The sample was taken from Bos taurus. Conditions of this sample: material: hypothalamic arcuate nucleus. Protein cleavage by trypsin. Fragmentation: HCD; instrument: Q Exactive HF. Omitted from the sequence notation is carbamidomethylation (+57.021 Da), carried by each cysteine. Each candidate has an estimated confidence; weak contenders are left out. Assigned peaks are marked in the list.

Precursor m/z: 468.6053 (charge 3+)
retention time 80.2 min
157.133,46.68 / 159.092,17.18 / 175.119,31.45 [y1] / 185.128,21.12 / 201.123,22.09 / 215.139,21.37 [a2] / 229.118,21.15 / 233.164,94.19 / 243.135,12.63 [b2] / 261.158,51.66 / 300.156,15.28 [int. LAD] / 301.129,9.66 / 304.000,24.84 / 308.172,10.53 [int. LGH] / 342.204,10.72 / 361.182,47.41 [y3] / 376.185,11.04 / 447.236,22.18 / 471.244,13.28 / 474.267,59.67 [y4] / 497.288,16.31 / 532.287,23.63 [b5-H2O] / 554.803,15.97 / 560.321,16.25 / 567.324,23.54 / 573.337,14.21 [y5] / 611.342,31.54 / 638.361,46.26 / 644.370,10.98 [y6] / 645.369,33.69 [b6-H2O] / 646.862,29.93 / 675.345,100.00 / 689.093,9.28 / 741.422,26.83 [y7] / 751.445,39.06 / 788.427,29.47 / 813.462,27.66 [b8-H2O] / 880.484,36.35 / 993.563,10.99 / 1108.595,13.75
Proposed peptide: ELLGHLPAVLADR (confidence 0.99)
Modifications: none; Formula: C63H106N18O18; Precursor mass error: +0.6 ppm; Matched intensity: 30%; Cleavages seen: 7 of 12; Protein match: Tubulin-specific chaperone D (TBCD, Q28205); Neutral mass: 1402.794 Da
Likely interfering peptide: FLDLWNK [z=2] - b2 = 261.158 | b3 = 376.185 | y3 = 447.236 | y4 = 560.321 | b5 = 675.345 | y6 = 788.427